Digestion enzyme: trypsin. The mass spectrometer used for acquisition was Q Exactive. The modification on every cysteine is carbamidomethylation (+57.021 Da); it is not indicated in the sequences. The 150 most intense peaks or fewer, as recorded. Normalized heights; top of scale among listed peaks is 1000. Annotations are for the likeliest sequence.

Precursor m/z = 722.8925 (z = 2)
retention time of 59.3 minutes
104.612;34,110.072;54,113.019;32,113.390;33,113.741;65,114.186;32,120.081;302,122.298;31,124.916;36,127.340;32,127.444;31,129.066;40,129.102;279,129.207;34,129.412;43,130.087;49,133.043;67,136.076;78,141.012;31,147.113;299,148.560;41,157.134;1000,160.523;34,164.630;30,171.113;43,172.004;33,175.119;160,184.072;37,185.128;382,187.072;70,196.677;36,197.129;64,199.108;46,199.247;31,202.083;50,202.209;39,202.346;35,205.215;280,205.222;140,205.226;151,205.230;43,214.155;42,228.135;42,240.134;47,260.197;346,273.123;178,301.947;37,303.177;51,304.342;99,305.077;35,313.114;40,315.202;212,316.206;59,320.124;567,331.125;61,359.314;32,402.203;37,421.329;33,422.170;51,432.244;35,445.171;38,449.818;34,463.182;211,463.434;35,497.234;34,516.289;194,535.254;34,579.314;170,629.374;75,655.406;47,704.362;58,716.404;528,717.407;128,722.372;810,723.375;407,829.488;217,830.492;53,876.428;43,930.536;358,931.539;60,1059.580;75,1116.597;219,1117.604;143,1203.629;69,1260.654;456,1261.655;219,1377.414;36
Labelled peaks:
m/z 175.119: y1
m/z 303.177: y2
m/z 516.289: y4
m/z 629.374: y5
m/z 716.404: y6
m/z 829.488: y7
m/z 930.536: y8
m/z 1059.580: y9
m/z 1116.597: y10
m/z 1203.629: y11
m/z 1260.654: y12
m/z 185.128: b2
m/z 497.234: b6-H2O
m/z 157.134: a2
m/z 214.155: a3
m/z 171.113: internal-IG
m/z 184.072: internal-GSG-H2O
m/z 187.072: internal-GE
m/z 202.083: internal-GSG
m/z 228.135: internal-LN
m/z 331.125: internal-GSGE
m/z 717.407: y6 13C
m/z 830.492: y7 13C
m/z 931.539: y8 13C
m/z 1117.604: y10 13C
m/z 1261.655: y12 13C
Peptide call: AIGSGETLSLNVQR
Chance of being right: 99%
Other candidates: none found
PTMs: none
Calculated mass: 1443.7682 Da
Precursor error: +1.6 ppm
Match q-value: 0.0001
Measured neutral mass: 1443.770 Da
Order taken from the database: A1-I2, N11-V12